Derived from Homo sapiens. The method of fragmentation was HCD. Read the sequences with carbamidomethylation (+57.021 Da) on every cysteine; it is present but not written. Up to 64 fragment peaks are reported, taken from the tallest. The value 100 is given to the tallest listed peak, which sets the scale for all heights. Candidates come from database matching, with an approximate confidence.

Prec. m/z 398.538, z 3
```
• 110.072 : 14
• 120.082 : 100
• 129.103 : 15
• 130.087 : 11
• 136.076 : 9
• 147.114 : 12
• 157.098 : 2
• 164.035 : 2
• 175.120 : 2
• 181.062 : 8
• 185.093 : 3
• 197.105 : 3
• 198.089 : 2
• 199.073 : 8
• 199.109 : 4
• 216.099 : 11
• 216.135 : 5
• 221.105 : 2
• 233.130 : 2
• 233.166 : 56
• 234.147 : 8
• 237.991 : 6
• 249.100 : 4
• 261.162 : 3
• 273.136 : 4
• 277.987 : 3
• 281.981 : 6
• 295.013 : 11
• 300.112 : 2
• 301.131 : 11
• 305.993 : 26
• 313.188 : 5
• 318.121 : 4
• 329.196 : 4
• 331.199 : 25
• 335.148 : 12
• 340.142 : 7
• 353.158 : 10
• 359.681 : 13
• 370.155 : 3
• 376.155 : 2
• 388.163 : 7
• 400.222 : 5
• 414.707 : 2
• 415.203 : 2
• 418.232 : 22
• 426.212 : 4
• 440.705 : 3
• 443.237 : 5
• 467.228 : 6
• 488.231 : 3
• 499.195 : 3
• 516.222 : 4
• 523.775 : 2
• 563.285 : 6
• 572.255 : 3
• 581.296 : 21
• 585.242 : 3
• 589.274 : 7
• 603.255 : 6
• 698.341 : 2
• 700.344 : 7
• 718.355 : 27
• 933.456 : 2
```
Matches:
1) FISQHYSPSK (99%)
Modified residues: none
Order taken from the database: F1-I2, S3-Q4
Peak assignments:
```
• 110.072 : 14 (imm H)
• 120.082 : 100 (imm F)
• 129.103 : 15 (y1-H2O)
• 130.087 : 11 (y1-NH3)
• 136.076 : 9 (imm Y)
• 147.114 : 12 (y1)
• 157.098 : 2 (y3-H2O^2)
• 164.035 : 2 (unassigned)
• 175.120 : 2 (unassigned)
• 181.062 : 8 (unassigned)
• 185.093 : 3 (internal SP)
• 197.105 : 3 (unassigned)
• 198.089 : 2 (internal SQ-H2O)
• 199.073 : 8 (unassigned)
• 199.109 : 4 (unassigned)
• 216.099 : 11 (internal SQ)
• 216.135 : 5 (y2-H2O)
• 221.105 : 2 (unassigned)
• 233.130 : 2 (unassigned)
• 233.166 : 56 (a2)
• 234.147 : 8 (y2)
• 237.991 : 6 (unassigned)
• 249.100 : 4 (unassigned)
• 261.162 : 3 (b2)
• 273.136 : 4 (internal HY-CO)
• 277.987 : 3 (unassigned)
• 281.981 : 6 (unassigned)
• 295.013 : 11 (unassigned)
• 300.112 : 2 (unassigned)
• 301.131 : 11 (internal HY)
• 305.993 : 26 (unassigned)
• 313.188 : 5 (y3-H2O)
• 318.121 : 4 (unassigned)
• 329.196 : 4 (unassigned)
• 331.199 : 25 (y3)
• 335.148 : 12 (internal SQH-H2O)
• 340.142 : 7 (unassigned)
• 353.158 : 10 (internal SQH)
• 359.681 : 13 (y6^2)
• 370.155 : 3 (internal HYS-H2O)
• 376.155 : 2 (unassigned)
• 388.163 : 7 (internal HYS)
• 400.222 : 5 (y4-H2O)
• 414.707 : 2 (y7-H2O^2)
• 415.203 : 2 (unassigned)
• 418.232 : 22 (y4)
• 426.212 : 4 (unassigned)
• 440.705 : 3 (unassigned)
• 443.237 : 5 (unassigned)
• 467.228 : 6 (y8^2)
• 488.231 : 3 (unassigned)
• 499.195 : 3 (unassigned)
• 516.222 : 4 (internal SQHY)
• 523.775 : 2 (unassigned)
• 563.285 : 6 (y5-H2O)
• 572.255 : 3 (unassigned)
• 581.296 : 21 (y5)
• 585.242 : 3 (unassigned)
• 589.274 : 7 (unassigned)
• 603.255 : 6 (unassigned)
• 698.341 : 2 (unassigned)
• 700.344 : 7 (y6-H2O)
• 718.355 : 27 (y6)
• 933.456 : 2 (y8)
```